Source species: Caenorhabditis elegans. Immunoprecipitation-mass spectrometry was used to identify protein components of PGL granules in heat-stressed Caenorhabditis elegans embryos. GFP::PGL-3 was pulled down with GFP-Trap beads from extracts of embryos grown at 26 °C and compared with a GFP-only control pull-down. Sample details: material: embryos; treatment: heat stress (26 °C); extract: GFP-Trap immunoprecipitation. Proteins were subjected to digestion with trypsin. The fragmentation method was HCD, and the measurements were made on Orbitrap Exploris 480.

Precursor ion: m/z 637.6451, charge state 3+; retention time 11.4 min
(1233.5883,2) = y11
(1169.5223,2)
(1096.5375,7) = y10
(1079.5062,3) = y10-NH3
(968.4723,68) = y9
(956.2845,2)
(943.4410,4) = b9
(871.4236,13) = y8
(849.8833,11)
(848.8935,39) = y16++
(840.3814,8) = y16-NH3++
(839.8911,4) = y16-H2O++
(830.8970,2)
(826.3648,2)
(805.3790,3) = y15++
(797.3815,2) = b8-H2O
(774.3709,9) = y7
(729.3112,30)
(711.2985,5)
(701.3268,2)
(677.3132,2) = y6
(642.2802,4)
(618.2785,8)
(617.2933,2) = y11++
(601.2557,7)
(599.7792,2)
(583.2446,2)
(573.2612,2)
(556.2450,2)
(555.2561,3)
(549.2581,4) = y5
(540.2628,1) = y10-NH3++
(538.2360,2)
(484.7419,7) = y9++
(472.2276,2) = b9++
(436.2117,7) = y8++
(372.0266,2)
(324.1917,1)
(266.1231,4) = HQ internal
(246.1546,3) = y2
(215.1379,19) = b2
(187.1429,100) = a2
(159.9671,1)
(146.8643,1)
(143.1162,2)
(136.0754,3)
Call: TISSSTTHQPPPQSSEAR (confidence 0.99)
Mods: none
Calculated mass: 1909.9130 Da
Precursor mass error: +0.3 ppm
Protein's organism: Caenorhabditis elegans